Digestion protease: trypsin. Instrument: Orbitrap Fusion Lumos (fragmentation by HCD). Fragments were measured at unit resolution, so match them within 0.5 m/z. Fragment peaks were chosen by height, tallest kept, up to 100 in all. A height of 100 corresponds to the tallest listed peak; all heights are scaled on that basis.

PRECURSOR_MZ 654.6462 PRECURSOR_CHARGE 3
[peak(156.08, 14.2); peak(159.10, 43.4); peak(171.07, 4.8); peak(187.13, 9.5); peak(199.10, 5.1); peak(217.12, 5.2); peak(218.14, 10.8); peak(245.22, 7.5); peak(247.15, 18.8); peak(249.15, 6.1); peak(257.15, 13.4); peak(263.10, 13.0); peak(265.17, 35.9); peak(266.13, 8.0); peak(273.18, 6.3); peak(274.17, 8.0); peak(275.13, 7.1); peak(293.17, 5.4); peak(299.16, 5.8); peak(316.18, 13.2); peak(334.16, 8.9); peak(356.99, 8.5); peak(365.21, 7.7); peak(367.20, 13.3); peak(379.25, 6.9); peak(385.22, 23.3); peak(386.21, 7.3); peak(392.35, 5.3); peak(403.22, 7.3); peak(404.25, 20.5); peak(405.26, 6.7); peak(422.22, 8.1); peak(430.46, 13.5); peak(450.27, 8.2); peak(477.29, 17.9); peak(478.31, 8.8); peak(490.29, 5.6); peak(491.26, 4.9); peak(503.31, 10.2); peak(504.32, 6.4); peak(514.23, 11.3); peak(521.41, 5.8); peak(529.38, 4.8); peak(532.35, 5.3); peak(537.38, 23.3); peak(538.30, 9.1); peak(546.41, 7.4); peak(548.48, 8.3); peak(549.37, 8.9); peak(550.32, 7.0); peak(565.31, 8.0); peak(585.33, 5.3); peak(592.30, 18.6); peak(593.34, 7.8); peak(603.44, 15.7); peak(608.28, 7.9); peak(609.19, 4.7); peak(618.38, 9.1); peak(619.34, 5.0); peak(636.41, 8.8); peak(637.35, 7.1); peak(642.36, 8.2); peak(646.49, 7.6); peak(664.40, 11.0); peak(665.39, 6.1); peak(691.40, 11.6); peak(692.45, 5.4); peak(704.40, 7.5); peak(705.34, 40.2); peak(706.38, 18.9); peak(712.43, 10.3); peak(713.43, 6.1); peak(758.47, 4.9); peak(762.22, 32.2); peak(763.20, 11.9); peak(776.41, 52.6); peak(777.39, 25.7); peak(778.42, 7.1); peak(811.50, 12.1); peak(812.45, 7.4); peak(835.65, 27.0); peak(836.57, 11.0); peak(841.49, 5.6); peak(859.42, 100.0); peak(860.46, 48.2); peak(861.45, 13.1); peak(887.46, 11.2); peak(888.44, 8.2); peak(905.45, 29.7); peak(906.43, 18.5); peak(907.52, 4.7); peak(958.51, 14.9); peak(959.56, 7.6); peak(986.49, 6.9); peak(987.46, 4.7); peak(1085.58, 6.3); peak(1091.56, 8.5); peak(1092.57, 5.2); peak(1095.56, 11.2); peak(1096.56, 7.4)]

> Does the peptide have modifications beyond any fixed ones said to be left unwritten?
None.

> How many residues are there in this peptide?
18 residues in total.

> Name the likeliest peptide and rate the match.
EYFDALQHVPAVDGSDAK
Match probability: 99%

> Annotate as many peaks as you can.
218.14 [y2], 265.17 [a2], 293.17 [b2], 316.18 [y3-NH3], 422.22 [b3-H2O], 430.46 [y9²⁺], 477.29 [y5], 548.48 [y11²⁺], 592.30 [y6], 593.34 [y6 M+1], 603.44 [y12-H2O²⁺], 608.28 [b5-H2O], 636.41 [b11²⁺], 691.40 [y7], 692.45 [y7 M+1], 704.40 [y14²⁺], 762.22 [y15²⁺ or y8], 835.65 [y16²⁺], 859.42 [y9], 860.46 [y9 M+1], 958.51 [y10], 959.56 [y10 M+1], 986.49 [b8-H2O], 1085.58 [b9-H2O], 1095.56 [y11], 1096.56 [y11 M+1]

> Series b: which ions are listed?
b2 and b11.